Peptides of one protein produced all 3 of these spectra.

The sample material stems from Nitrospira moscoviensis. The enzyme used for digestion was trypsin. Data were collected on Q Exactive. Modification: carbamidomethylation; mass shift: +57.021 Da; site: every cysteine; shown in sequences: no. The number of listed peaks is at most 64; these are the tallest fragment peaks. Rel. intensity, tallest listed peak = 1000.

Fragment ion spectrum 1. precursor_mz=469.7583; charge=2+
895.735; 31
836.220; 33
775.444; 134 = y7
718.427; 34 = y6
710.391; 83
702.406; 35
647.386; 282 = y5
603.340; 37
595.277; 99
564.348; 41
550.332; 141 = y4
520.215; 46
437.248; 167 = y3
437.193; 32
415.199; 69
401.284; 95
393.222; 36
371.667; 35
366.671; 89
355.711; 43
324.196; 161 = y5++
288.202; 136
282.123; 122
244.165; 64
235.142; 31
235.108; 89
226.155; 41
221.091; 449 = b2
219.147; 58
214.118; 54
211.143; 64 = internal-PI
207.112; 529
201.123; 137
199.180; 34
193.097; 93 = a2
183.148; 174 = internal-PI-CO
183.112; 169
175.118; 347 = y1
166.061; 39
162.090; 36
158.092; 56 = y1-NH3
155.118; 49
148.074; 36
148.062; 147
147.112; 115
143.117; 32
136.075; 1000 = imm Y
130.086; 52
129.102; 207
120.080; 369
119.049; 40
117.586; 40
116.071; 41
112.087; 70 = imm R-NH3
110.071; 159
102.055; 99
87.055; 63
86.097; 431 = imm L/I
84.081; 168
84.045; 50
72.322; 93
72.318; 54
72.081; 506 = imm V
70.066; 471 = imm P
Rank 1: YGAPIYVR
Match probability: 99%

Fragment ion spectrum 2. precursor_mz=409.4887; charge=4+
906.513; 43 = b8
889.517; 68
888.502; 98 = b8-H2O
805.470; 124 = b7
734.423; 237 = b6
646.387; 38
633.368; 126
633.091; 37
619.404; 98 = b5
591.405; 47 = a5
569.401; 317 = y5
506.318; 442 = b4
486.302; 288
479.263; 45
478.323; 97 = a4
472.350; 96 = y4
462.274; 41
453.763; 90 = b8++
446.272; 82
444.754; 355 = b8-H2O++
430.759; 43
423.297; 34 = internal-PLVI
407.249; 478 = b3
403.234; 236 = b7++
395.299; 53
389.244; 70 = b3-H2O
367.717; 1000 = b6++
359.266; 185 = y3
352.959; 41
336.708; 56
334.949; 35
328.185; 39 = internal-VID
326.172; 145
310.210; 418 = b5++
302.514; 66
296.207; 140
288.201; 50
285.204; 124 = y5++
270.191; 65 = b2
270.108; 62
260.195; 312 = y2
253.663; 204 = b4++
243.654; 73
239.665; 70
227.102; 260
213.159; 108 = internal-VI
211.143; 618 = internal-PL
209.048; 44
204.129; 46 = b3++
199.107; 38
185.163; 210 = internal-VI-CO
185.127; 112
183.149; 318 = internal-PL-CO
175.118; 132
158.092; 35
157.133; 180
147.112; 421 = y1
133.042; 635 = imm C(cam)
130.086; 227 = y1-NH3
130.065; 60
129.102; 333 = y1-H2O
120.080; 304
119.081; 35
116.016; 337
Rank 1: RLHVIDATCPLVIK
Match probability: 99%

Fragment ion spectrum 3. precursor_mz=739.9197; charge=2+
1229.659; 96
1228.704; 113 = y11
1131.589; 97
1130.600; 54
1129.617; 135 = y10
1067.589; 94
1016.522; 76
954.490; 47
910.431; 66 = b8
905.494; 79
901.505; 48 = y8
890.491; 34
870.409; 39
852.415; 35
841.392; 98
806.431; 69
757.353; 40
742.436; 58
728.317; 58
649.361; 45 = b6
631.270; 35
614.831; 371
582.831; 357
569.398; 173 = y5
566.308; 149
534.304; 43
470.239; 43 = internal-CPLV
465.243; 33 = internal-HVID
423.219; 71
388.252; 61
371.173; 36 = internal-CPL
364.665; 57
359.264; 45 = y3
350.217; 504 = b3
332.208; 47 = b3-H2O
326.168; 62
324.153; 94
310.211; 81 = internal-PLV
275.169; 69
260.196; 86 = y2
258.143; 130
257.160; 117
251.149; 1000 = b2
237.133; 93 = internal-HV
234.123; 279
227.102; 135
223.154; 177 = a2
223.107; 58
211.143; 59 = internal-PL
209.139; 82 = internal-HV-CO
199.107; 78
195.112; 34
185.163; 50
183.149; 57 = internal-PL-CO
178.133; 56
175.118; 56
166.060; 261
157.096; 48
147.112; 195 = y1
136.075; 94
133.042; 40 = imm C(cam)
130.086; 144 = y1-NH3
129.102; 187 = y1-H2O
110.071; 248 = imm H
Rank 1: LHVIDATCPLVIK
Match probability: 99%

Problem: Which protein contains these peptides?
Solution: 4-hydroxy-3-methylbut-2-enyl diphosphate reductase (ispH, A0A0K2G964).

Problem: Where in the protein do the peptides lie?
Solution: YGAPIYVR (29-36), RLHVIDATCPLVIK (88-101), LHVIDATCPLVIK (89-101).

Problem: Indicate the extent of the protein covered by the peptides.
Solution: 22 of 313 residues; coverage 7%.